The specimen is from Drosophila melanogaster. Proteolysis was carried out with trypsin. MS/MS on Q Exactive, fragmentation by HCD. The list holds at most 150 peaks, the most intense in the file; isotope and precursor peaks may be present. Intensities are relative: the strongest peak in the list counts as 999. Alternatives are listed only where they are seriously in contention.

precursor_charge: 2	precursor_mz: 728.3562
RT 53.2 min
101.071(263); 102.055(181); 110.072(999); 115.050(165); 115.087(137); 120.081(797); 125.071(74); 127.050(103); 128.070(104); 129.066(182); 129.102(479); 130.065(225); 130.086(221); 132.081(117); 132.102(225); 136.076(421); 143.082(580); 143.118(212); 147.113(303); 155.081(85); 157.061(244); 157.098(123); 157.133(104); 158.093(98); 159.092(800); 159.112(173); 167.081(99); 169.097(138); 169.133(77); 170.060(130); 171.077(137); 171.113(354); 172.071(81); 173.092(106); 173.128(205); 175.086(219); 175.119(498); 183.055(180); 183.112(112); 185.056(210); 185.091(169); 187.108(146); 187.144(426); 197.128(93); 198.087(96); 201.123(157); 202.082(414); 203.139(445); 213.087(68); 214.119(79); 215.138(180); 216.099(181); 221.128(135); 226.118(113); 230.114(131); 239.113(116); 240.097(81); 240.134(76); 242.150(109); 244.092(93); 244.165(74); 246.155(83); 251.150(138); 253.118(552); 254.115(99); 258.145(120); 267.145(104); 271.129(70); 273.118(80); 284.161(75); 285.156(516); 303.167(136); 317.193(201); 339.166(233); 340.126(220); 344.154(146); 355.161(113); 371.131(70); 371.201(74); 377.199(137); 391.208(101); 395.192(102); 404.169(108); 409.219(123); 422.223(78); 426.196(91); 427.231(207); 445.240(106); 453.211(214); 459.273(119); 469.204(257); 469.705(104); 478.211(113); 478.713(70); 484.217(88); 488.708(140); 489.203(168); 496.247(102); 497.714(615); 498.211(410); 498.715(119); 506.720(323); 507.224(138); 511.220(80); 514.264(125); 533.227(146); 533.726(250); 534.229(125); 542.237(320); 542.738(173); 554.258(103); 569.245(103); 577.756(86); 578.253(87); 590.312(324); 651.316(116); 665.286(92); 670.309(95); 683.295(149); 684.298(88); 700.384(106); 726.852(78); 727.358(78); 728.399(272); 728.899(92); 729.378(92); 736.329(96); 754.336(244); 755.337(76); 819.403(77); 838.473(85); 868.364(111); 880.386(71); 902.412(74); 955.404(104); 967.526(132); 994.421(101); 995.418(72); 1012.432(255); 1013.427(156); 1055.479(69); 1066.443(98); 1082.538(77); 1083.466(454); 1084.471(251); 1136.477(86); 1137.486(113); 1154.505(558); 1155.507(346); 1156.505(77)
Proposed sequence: DSHLTEANSGAAVAL [near certain]
PTMs: none | Formula: C60H98N18O24 | Theoretical neutral mass: 1454.7001 Da | Precursor mass error: -1.6 ppm | Intensity explained: 37% | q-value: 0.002 | Precursor neutral mass: 1454.698 Da | Specificity: one end was not made by the enzyme
Peak identities:
imm. E	102.055
imm. H	110.072
y1	132.102
b2-H2O	185.056
int(SGA-H2O)	198.087
y2	203.139
int(SGA)	216.099
int(AAV)	242.150
int(ANS)	273.118
b3	340.126
b4	453.211
b9-H2O²⁺	469.204
b9-H2O²⁺ 13C	469.705
b9²⁺	478.211
b9²⁺ 13C	478.713
b10-H2O²⁺	497.714
b10-H2O²⁺ 13C	498.211
b10-H2O²⁺ 13C2	498.715
b10²⁺	506.720
b10²⁺ 13C	507.224
b11-H2O²⁺	533.227
b11-NH3²⁺	533.726
b11-NH3²⁺ 13C	534.229
b11²⁺	542.237
b11²⁺ 13C	542.738
b5	554.258
b12-NH3²⁺	569.245
b12²⁺	577.756
b12²⁺ 13C	578.253
b6-H2O	665.286
b6	683.295
b6 13C	684.298
b7-H2O	736.329
b7	754.336
b7 13C	755.337
b8	868.364
b9	955.404
b10-H2O	994.421
b10-H2O 13C	995.418
b10	1012.432
b10 13C	1013.427
a11	1055.479
b11-NH3	1066.443
b11	1083.466
b11 13C	1084.471
b12-H2O	1136.477
b12-NH3	1137.486
b12	1154.505
b12 13C	1155.507
b12 13C2	1156.505